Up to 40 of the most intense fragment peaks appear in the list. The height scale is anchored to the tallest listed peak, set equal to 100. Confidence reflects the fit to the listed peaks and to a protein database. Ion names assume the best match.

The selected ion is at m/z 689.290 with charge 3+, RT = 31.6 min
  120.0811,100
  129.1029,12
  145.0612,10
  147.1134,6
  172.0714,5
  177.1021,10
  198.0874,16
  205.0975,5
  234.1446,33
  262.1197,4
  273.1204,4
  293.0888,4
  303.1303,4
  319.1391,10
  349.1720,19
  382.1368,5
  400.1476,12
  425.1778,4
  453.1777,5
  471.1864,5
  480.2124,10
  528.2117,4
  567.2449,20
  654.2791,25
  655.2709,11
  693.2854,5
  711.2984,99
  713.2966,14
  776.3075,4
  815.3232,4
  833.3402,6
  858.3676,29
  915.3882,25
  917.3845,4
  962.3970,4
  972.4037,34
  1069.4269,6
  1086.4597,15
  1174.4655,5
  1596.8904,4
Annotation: 120.0811 = imm(F); 129.1029 = y1-H2O; 145.0612 = b2; 147.1134 = y1; 172.0714 = internal NG; 177.1021 = internal GF-CO; 198.0874 = b3-H2O; 205.0975 = internal GF; 234.1446 = y2; 262.1197 = internal FN; 273.1204 = internal ASN; 303.1303 = b4; 319.1391 = internal GFN; 349.1720 = y3; 400.1476 = b5-NH3; 471.1864 = b6-NH3; 480.2124 = y4; 567.2449 = y5; 654.2791 = y6; 693.2854 = y7-H2O; 711.2984 = y7; 815.3232 = b11-H2O; 833.3402 = b11; 858.3676 = y8; 915.3882 = y9; 962.3970 = b12-H2O; 972.4037 = y10; 1069.4269 = y11-NH3; 1086.4597 = y11
Ranking:
* GSASNAGSGSGFNGGFGSSMDSK	0.99
Mods: none; Elemental formula: C82H124N26O35S; Cleavages seen: 14 of 22; Protein match: TAR DNA-binding protein 43 (TARDBP, Q13148); Order not shown by the fragments: G1-S2, A3-S4, N5-G11

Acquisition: The sample analysed here came from Homo sapiens. Fragmentation: HCD.